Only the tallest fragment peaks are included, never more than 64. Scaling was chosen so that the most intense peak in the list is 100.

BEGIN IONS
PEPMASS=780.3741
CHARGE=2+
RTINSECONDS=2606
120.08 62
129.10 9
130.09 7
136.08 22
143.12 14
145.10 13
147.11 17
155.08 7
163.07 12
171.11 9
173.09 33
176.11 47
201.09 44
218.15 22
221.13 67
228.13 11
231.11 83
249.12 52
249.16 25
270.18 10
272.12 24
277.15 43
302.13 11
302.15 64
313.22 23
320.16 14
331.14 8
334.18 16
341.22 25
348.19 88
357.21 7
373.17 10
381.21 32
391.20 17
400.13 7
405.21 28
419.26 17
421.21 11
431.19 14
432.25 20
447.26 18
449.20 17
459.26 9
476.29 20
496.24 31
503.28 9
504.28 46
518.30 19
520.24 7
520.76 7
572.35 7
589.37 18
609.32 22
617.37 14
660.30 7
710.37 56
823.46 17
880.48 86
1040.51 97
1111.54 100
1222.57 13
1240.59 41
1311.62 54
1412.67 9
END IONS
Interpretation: FTAEAC[+57.0215]GLTLDYAK
Assignment confidence: very high
Mods: carbamidomethylation on C6
Precursor mass error: -0.1 ppm
Share of listed intensity explained: 68%
Cleavages seen: 13 of 13
Assigned peaks:
y10 1111.54
y9 1040.51
y8 880.48
b2-18 231.11
a2 221.13
b3-18 302.15
Imm-F 120.08
y6 710.37
y12 1311.62
b2 249.12
int AE 201.09
y11 1240.59
int TA 173.09
y3 381.21
y4 496.24
int AEA 272.12
Imm-Y 136.08
y2 218.15
y5 609.32
y7 823.46
y1 147.11
b4 449.20
b3 320.16
int GL-28 143.12
b4-18 431.19
y11-18 1222.57
int TA-28 145.10
a4 421.21
int TAE 302.13
int TAEA 373.17
y1-18 129.10
int GL 171.11
y13 1412.67
int C[+57.0215]GL 331.14
b5 520.24
y1-17 130.09
int TA-18 155.08
y9(2+) 520.76

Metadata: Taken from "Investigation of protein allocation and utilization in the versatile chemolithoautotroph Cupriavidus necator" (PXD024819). The sample is from Cupriavidus necator H16. Sample conditions: strain: H16 (DSM 428); genome: GCA_000009285.2; material: whole cells; setting: chemostat steady state; medium: minimal medium, ammonium limitation (fructose carbon source); dilution rate: 0.20 per hour. Peptides were produced with trypsin as the protease. Precursors were fragmented using HCD; instrument: Q Exactive HF.